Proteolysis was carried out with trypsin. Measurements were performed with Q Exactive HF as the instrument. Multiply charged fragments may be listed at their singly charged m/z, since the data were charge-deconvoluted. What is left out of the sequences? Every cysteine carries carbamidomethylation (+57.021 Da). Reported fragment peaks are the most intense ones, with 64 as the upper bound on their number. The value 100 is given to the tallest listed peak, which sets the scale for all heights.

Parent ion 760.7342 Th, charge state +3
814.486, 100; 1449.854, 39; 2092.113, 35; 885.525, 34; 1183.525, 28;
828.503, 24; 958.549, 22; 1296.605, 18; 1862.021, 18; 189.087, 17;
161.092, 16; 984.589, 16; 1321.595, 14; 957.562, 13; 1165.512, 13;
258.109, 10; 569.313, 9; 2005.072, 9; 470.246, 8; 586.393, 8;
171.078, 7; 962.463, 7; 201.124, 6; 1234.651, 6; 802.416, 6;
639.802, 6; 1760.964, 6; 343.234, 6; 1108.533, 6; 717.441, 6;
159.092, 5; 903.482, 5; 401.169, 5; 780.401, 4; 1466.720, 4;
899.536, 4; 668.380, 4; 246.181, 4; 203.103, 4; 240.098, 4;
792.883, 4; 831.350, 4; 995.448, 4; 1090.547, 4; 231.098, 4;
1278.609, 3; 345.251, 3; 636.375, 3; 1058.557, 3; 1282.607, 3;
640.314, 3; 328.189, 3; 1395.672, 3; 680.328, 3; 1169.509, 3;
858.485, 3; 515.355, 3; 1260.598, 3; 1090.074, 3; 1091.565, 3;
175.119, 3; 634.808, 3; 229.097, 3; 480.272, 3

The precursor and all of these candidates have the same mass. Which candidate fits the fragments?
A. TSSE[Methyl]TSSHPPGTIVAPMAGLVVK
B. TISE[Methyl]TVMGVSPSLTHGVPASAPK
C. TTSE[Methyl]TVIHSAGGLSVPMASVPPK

The peptide is TSSE[Methyl]TSSHPPGTIVAPMAGLVVK (A).

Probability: 0.90
Assigned peaks: a2 = 161.09, b2-H2O = 171.08, b2 = 189.09, int. SE[Methyl]-CO = 203.10, int. SE[Methyl] = 231.10, y2 = 246.18, b3-H2O = 258.11, y3 = 345.25, b4-H2O = 401.17, int. PMAGL = 470.25, y5 = 515.36, int. PMAGLV = 569.31, y6 = 586.39, b13-H2O 2+ = 639.80, y7 = 717.44, y8 = 814.49, b8 = 831.35, y9 = 885.53, y10 = 984.59, y22 2+ = 1090.07, b12-H2O = 1165.51, b12 = 1183.53, b13-H2O = 1278.61, b13 = 1296.61, b14 = 1395.67, y15 = 1449.85, b15 = 1466.72, y18 = 1760.96, y19 = 1862.02, y20 = 2005.07, y21 = 2092.11